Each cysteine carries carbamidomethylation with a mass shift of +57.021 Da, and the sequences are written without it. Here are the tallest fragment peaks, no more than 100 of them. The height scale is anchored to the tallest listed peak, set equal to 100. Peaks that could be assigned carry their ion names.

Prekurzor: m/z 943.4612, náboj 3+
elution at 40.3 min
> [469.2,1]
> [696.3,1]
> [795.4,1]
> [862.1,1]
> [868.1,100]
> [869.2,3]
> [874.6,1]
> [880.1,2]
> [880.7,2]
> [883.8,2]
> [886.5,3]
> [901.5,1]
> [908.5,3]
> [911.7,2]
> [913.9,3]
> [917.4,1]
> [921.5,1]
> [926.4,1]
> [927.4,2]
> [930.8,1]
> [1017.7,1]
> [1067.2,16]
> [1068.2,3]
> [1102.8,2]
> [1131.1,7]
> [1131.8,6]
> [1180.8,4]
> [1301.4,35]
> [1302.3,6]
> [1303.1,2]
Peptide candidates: unidentified

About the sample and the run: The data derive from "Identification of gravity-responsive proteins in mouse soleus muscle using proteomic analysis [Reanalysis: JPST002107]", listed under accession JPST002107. The sample was sourced from Mus musculus. Conditions of this sample: strain: C57BL/6J; material: soleus muscle; treatment: hypergravity. The proteins were cleaved with trypsin. Instrument: LTQ Orbitrap Elite. Low-resolution MS/MS; allow 0.5 m/z on fragment masses.